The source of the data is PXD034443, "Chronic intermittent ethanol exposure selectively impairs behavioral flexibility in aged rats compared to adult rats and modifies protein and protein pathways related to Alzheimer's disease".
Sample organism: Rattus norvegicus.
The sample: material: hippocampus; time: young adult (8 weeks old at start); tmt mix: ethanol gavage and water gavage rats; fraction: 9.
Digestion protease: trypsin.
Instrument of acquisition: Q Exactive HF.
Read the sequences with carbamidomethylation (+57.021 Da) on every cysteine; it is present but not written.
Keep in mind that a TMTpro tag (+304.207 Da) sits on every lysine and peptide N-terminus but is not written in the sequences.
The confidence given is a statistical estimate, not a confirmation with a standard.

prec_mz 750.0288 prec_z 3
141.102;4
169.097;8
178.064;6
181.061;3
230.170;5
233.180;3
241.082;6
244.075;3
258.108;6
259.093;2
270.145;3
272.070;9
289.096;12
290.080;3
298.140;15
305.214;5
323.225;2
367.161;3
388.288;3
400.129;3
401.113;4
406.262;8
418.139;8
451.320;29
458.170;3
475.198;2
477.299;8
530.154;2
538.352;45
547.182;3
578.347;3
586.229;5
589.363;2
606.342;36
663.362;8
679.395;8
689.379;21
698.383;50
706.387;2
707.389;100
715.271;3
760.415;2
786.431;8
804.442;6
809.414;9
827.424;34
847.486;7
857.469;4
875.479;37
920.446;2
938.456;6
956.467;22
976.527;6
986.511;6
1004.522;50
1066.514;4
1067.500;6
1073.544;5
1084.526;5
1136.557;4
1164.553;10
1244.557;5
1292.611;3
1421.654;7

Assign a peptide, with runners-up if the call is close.
TAETPAECQEECSK
Conf.: 99%
Also possible: none

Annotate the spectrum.
141.102 -> internal PA-CO, 169.097 -> internal PA, 241.082 -> internal EE-H2O, 258.108 -> internal QE, 259.093 -> internal EE, 270.145 -> internal TPA, 272.070 -> internal EC-H2O, 289.096 -> internal CQ, 290.080 -> internal EC, 298.140 -> internal PAE, 305.214 -> tag ion, 400.129 -> internal ECQ-H2O, 406.262 -> b1, 418.139 -> internal ECQ, 451.320 -> y1, 458.170 -> internal PAEC, 477.299 -> b2, 538.352 -> y2, 547.182 -> internal ECQE, 578.347 -> a3, 586.229 -> internal PAECQ, 606.342 -> b3, 679.395 -> a4, 689.379 -> b4-H2O, 698.383 -> y3, 707.389 -> b4, 715.271 -> internal PAECQE, 786.431 -> b5-H2O, 804.442 -> b5, 809.414 -> y4-H2O, 827.424 -> y4, 847.486 -> a6, 857.469 -> b6-H2O, 875.479 -> b6, 938.456 -> y5-H2O, 956.467 -> y5, 976.527 -> a7, 986.511 -> b7-H2O, 1004.522 -> b7, 1066.514 -> y6-H2O, 1067.500 -> y6-NH3, 1084.526 -> y6, 1136.557 -> a8, 1164.553 -> b8, 1244.557 -> y7, 1292.611 -> b9, 1421.654 -> b10

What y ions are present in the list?
y1, y2, y3, y4, y5, y6 and y7.

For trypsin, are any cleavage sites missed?
It has none.